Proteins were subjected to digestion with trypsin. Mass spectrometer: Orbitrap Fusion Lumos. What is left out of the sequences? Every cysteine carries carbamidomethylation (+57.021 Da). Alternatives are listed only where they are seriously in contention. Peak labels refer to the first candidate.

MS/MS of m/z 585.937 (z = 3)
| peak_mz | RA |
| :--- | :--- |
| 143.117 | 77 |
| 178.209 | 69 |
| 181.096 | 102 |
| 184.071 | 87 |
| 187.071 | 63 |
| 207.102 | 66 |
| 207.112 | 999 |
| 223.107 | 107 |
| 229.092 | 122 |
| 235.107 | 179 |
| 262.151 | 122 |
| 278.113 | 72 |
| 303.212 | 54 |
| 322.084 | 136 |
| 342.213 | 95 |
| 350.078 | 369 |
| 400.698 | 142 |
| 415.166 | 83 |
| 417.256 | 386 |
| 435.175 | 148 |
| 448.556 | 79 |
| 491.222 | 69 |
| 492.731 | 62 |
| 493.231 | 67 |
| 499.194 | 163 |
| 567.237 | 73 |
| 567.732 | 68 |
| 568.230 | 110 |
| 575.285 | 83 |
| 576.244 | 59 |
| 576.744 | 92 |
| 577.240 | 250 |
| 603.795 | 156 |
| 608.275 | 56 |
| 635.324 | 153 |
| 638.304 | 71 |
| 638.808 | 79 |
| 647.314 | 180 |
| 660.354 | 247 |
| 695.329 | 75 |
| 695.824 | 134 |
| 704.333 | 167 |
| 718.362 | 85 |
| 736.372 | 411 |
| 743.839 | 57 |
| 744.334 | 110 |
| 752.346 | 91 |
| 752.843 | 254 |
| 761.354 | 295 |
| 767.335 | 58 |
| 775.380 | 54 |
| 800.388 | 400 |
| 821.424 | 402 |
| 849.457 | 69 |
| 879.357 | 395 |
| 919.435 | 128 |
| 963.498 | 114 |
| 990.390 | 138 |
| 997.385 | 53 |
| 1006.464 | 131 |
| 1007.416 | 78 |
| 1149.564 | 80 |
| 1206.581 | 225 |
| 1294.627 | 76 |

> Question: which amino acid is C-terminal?
It is lysine (K).

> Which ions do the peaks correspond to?
303.212 → y2
417.256 → y3
635.324 → y4
736.372 → y5
849.457 → y6
963.498 → y7
1149.564 → y9
575.285 → y9^2
1206.581 → y10
603.795 → y10^2
647.314 → y11^2
704.333 → y12^2
761.354 → y13^2
235.107 → b2
718.362 → y5-18
638.304 → y11-18^2
695.329 → y12-18^2
695.824 → y12-17^2
752.346 → y13-18^2
752.843 → y13-17^2
207.112 → a2
187.071 → GE internal
229.092 → NN internal
278.113 → YN internal
638.808 → y11-18^2 13C

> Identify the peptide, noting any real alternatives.
AYNNSGGENITW(+31.99)NRK
Estimated probability: 0.90